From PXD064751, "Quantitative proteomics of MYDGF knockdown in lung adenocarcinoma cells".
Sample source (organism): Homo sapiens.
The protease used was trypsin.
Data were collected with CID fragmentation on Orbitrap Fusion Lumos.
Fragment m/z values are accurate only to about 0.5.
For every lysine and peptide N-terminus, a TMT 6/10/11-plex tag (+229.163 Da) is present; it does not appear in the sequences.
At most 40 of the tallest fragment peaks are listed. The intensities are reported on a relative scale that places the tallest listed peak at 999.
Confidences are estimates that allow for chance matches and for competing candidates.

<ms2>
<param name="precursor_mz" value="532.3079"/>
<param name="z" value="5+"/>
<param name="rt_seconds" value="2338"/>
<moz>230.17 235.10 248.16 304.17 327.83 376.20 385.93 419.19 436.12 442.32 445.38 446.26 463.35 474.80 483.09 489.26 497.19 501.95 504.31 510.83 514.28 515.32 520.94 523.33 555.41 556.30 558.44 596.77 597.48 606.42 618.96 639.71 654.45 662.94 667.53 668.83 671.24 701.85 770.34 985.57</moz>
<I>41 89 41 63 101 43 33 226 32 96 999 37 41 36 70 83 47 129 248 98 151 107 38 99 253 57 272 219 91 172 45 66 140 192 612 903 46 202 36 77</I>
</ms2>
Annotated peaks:
mz,ion
445.38,y9^3
668.83,y15^3
667.53,y9^2
558.44,y3-H2O or y12^3
555.41,b3
596.77,y13^3
701.85,y16^3
662.94,b10^2
606.42,b9^2
654.45,b4
327.83,b4^2
442.32,b2
597.48,b9-H2O^2
985.57,b7
483.09,y10^3
556.30,b3 isotope
618.96,y8^2
376.20,y1
463.35,y2
770.34,y5
385.93,y5^2
Peptide: VLIVSEDPELPYM(ox)RPPLSK
Match confidence: 0.99
Monoisotopic mass: 2656.4916 Da | Error: +4.3 ppm | Source protein: Apoptosis-inducing factor 1, mitochondrial (AIFM1, O95831) | Order not shown by the fragments: V1-L2, S5-E6, P8-E9, Y12-R14, P15-L17